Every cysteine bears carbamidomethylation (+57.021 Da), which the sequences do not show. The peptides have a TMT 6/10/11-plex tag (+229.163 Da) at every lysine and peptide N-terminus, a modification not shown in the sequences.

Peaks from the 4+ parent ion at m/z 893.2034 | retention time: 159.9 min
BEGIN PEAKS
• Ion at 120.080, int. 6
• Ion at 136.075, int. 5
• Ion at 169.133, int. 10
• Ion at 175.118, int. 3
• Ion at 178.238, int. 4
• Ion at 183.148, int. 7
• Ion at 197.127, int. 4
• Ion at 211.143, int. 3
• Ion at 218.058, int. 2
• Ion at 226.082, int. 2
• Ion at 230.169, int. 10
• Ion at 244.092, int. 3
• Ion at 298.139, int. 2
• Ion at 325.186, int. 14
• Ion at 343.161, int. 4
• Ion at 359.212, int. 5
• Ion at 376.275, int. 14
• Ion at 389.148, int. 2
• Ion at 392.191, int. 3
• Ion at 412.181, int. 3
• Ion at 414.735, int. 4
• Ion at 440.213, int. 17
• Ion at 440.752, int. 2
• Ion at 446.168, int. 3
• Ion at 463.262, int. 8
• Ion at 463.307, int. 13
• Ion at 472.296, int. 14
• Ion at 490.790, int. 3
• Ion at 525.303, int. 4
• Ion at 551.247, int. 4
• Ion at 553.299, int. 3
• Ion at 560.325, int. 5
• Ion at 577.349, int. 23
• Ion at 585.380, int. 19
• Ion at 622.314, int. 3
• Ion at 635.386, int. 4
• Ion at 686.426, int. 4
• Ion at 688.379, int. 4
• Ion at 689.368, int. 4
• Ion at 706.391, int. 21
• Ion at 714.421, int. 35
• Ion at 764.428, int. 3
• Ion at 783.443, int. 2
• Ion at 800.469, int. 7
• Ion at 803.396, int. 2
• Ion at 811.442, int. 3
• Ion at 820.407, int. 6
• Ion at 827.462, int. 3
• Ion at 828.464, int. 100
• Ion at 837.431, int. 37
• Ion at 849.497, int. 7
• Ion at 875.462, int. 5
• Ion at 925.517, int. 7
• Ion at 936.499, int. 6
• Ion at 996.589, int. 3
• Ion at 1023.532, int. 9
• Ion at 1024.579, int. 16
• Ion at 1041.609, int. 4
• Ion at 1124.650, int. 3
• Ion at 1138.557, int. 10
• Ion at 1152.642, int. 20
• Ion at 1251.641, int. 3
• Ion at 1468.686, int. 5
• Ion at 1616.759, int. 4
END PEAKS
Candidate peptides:
  ELLENPVQPINDLSYFGCLDSVMENSK: very strong
Formula: C151[13C]8H251N35[15N]2O51S2; Theoretical neutral mass: 3568.7835 Da; Precursor mass error: +0.3 ppm; Backbone bonds with an ion: 18 of 26; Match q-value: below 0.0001; Source protein: Talin 1 (TLN1, A0ABI7X3Y4); Residues: 1392-1418; Species: Felis catus; Neutral mass: 3568.784 Da
Annotation:
120.080	imm. F
136.075	imm. Y
169.133	PV-CO internal
183.148	PI-CO internal
197.127	PV internal
211.143	PI internal
218.058	GC internal
226.082	EN-H2O internal
230.169	intact tag
244.092	EN internal
325.186	PVQ internal
343.161	IND internal
359.212	b_1
376.275	y_1
389.148	CLD internal
440.213	ENPV internal
446.168	GCLD internal
463.307	y_2
472.296	b_2
553.299	PINDL internal
560.325	y_3-NH3
577.349	y_3
585.380	b_3
686.426	a_4
688.379	y_4-H2O
689.368	y_4-NH3
706.391	y_4
714.421	b_4
800.469	a_5
811.442	b_5-NH3
820.407	y_5-NH3
828.464	b_5
837.431	y_5
925.517	b_6
936.499	y_6
996.589	a_7
1023.532	y_7
1024.579	b_7
1124.650	a_8
1138.557	y_8
1152.642	b_8
1251.641	y_9
1468.686	y_11

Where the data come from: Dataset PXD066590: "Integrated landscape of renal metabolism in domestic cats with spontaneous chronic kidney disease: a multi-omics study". The sample is from Felis catus. Tissue bead-beaten in RIPA, spiked with beta-lactoglobulin, reduced, alkylated, acetone precipitated, trypsin/Lys-C digested, TMT 6-plex labelled, pooled, RP and SCX cleaned; nanoLC-MS/MS on Orbitrap Fusion Lumos, three injections per TMT set. Recorded for this sample: material: kidney cortex. Proteolysis was carried out with trypsin. The peptides were measured on Orbitrap Fusion Lumos.